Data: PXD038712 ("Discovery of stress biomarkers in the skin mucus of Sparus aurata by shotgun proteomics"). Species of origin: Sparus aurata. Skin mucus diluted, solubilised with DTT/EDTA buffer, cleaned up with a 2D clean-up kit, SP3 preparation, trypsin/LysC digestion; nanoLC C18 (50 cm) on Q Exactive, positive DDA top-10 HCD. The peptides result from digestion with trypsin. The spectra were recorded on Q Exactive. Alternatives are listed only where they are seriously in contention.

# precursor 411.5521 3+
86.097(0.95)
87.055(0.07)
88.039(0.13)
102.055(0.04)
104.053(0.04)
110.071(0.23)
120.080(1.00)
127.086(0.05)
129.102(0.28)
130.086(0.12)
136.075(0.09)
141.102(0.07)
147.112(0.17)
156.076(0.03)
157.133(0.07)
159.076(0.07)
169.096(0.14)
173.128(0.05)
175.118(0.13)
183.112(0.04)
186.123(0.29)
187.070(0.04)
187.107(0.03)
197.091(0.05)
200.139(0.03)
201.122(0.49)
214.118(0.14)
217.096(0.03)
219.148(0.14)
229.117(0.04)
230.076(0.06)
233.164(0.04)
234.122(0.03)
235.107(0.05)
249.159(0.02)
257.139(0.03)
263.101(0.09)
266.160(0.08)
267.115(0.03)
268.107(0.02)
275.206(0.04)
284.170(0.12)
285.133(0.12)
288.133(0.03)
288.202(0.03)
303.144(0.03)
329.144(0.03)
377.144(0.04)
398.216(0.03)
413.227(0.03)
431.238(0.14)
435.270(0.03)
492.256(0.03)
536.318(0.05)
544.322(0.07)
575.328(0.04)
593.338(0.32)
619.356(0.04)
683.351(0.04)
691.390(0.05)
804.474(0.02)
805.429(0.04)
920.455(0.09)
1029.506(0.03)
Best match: VNVDNFIFHK
Assignment confidence: 99%
Mods: none
Calculated monoisotopic mass: 1231.6350 Da
Precursor error: -0.4 ppm
Matched intensity: 62%
Cleavages seen: 8 of 9
Source protein: Protein kinase C (PRKCD, A0A671W994)
Observed mass: 1231.634 Da
Stretches of unproven order: V1-N2
Peak annotations: immonium L/I 86.097; immonium N 87.055; immonium D 88.039; immonium H 110.071; immonium F 120.080; y1-H2O 129.102; y1-NH3 130.086; y1 147.112; a2 186.123; b2-NH3 197.091; b2 214.118; int(DN) 230.076; int(FH-CO) 257.139; y2-H2O 266.160; y2 284.170; int(FH) 285.133; int(NVD) 329.144; int(DNF) 377.144; int(IFH) 398.216; y3-H2O 413.227; y3 431.238; y4 544.322; y5 691.390; y6 805.429; y7 920.455